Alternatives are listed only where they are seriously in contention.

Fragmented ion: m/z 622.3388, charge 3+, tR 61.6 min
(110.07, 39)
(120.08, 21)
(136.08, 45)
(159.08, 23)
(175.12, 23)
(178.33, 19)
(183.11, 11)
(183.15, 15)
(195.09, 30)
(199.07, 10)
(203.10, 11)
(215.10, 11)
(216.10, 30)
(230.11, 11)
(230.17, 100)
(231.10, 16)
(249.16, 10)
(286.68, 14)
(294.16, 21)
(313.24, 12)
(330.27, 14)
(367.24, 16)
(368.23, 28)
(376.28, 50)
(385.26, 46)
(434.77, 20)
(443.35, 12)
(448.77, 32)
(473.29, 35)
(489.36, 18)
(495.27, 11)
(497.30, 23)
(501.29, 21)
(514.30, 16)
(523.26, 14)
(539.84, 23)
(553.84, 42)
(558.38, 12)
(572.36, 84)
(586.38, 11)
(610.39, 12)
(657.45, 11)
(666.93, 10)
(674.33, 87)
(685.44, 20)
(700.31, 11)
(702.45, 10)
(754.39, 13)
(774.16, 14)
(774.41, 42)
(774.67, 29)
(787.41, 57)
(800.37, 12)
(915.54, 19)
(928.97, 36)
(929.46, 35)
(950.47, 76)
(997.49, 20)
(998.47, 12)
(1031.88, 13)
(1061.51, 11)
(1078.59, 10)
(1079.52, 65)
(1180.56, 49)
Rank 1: VDK(tmt)ITEYLC(cam)EPLR, 99%
PTMs: a TMT 6/10/11-plex tag on K3 and carbamidomethylation on C9
Formula: C80[13C]4H138N19[15N]O25S
Monoisotopic mass: 1863.9967 Da
Intensity explained: 47%
Bond coverage: 10 of 12
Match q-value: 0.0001
Order taken from the database: V1-D2, P11-L12
Peak labels: 136.08 (imm. Y), 175.12 (y1), 215.10 (b2), 230.17 (cleaved tag), 286.68 (b3(2+)), 368.23 (y3-NH3), 385.26 (y3), 514.30 (y4), 572.36 (b3), 586.38 (internal DK(tmt)I), 657.45 (a4), 674.33 (y5), 685.44 (b4), 787.41 (y6), 915.54 (b6), 950.47 (y7), 1061.51 (y8-H2O), 1078.59 (b7), 1079.52 (y8), 1180.56 (y9)

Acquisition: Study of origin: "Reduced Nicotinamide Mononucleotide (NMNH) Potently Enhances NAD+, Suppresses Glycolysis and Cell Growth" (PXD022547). The biological material was derived from Homo sapiens. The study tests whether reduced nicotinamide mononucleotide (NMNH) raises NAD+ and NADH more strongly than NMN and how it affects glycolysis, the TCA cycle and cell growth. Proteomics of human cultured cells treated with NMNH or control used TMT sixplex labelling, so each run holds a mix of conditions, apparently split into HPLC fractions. Recorded for this sample: material: cultured cells. Proteins were cut into peptides with trypsin. The instrument was Orbitrap Fusion Lumos, and the fragmentation method was HCD.